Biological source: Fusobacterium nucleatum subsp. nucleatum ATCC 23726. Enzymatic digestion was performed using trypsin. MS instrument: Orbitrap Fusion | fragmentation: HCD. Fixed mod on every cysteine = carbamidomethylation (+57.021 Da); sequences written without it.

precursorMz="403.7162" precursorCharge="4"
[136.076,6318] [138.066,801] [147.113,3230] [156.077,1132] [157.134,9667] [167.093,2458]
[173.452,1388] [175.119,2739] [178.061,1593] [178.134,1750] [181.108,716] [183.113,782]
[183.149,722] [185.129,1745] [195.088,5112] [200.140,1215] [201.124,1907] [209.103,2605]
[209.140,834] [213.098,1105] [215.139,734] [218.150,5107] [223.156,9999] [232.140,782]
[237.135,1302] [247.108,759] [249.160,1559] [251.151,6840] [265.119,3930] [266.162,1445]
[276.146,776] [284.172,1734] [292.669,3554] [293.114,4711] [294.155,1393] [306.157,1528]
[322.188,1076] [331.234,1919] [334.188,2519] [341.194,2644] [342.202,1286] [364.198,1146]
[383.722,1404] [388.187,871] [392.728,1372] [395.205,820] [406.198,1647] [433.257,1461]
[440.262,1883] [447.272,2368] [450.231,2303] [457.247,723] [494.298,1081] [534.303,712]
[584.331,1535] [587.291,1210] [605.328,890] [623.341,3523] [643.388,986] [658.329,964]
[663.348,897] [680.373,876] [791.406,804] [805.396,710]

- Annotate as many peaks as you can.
  * 147.11 = y1+ +K
* 284.17 = y2+ +H
* 341.19 = y3+ +G
* 440.26 = y4+ +V
* 251.15 = b2+ +HI
* 447.27 = b4+ +PV
* 584.33 = b5+ +H
* 292.67 = b5++
* 342.20 = b6++ +V
* 392.73 = b7++ +T
* 457.25 = b8++ +E
* 266.16 = y2-H2O+
* 383.72 = b7-H2O++
* 223.16 = a2+
* 294.16 = internal-VGH
* 334.19 = internal-PVH
* 433.26 = internal-PVHV
* 534.30 = internal-PVHVT
* 663.35 = internal-PVHVTE

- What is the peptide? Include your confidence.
  HIPVHVTEQMVGHK (prob. 99%)

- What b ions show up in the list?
  b2, b4, b5, b6, b7 and b8.

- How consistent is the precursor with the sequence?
  The theoretical value, m/z 403.7161, yields a relative error of +0.3 ppm.

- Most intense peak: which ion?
  That's a2+ at m/z 223.156, in other words the first 2 residues (HI), charge 1+, minus CO.